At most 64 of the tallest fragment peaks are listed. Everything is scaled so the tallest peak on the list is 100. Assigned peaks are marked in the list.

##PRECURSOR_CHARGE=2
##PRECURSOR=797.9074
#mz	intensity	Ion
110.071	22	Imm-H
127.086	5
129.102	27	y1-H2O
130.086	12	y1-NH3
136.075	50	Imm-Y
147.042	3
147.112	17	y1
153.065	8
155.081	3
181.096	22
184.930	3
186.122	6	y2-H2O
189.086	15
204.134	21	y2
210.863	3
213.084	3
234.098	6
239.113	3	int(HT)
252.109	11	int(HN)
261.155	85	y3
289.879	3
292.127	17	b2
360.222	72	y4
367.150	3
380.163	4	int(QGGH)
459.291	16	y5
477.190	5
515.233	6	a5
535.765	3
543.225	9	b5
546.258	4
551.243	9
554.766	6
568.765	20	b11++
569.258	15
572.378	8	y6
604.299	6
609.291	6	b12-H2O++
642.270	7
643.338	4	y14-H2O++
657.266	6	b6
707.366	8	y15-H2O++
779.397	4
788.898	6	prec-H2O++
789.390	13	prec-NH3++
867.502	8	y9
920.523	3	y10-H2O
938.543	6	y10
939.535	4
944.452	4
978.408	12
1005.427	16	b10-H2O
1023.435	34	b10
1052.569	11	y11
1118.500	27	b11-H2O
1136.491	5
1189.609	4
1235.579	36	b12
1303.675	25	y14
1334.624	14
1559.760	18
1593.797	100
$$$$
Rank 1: YQGGHNAGHTLVVGGK (confidence 0.99)
Modifications: none; Chemical formula: C69H107N23O21; Share of listed intensity explained: 67%; Cleavages seen: 10 of 15; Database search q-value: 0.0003; Precursor neutral mass: 1593.800 Da; Order not shown by the fragments: Y1-Q2, G3-H5, G8-T10

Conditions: Peptides were produced with trypsin as the protease. Instrument: Q Exactive. Fragment m/z values are singly charged equivalents where a charge could be assigned, and as recorded otherwise.